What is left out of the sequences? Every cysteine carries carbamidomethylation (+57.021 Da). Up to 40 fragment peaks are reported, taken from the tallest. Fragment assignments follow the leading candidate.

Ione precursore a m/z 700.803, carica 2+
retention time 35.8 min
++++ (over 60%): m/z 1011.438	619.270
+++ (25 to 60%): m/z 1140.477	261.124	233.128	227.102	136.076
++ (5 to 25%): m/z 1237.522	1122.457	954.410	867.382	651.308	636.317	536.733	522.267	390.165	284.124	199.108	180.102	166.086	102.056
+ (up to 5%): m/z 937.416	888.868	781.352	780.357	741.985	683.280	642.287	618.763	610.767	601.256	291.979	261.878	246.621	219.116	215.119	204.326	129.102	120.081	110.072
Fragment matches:
166.086  y1 +F
522.267  y4 +REA
651.308  y5 +E
780.357  y6 +E
867.382  y7 +S
954.410  y8 +S
1011.438  y9 +G
1140.477  y10 +E
1237.522  y11 +P
619.270  y11^2+
261.124  b2 +YP
390.165  b3 +E
1122.457  y10-H2O
233.128  a2
199.108  int(PE-CO)
227.102  int(PE)
284.124  int(PEG)
102.056  immonium E
120.081  immonium F
136.076  immonium Y
What it could be:
1. YPEGSSEEREAF [0.99]
Elemental formula: C60H85N15O24 | Calculated mass: 1399.5892 Da | From protein: Protein-glutamine gamma-glutamyltransferase 2 (TGM2, P21980) | Residues: 445-456 | Order not fixed by the main ion series: R9-A11

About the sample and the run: The sample originates from Homo sapiens. The spectra were recorded with HCD fragmentation.